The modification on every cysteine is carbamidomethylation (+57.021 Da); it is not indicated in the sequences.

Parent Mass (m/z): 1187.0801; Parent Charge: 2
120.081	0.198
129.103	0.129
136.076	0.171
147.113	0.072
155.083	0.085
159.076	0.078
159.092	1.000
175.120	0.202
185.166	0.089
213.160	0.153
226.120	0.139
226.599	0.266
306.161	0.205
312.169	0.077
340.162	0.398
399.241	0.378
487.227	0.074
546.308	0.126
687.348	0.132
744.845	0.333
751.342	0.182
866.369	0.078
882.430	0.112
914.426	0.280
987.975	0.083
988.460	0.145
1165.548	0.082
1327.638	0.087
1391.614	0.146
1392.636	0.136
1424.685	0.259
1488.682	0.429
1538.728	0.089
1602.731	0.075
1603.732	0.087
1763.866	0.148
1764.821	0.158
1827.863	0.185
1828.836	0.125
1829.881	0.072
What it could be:
* LVWFPGANPPEWLDGSM(+15.99)IGDR (prob. 99%)
Mods: oxidation on M17; Formula: C109H157N27O31S; Monoisotopic mass: 2372.1260 Da; Intensity explained: 68%; Bond coverage: 8 of 20; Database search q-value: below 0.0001; Precursor neutral mass: 2372.146 Da; Order not fixed by the main ion series: L1-V2, P5-A7, P9-L13, G15-D20
Identified fragments: {"120.081": "imm F", "155.083": "int PG", "159.092": "imm W", "175.120": "y1", "185.166": "a2", "213.160": "b2", "226.120": "int PGA", "340.162": "int PGAN", "399.241": "b3", "546.308": "b4", "687.348": "y7-CH4SO", "744.845": "y13 2+", "751.342": "y7", "866.369": "y8", "882.430": "y17-CH4SO 2+", "914.426": "y17 2+", "1327.638": "y12-CH4SO", "1424.685": "y13-CH4SO", "1488.682": "y13", "1538.728": "y14-CH4SO", "1602.731": "y14", "1603.732": "y14 M+1"}

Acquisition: The sample was taken from Arabidopsis thaliana. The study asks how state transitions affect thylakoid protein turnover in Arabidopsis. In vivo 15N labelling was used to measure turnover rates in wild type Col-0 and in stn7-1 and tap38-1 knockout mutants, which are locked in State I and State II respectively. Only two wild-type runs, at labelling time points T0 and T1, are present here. Experimental condition: strain: Col-0; genotype: wild type; treatment: 15N metabolic labelling. Peptides were generated by digestion with trypsin. The mass spectrometer used was Orbitrap Exploris 240, with HCD as the fragmentation method.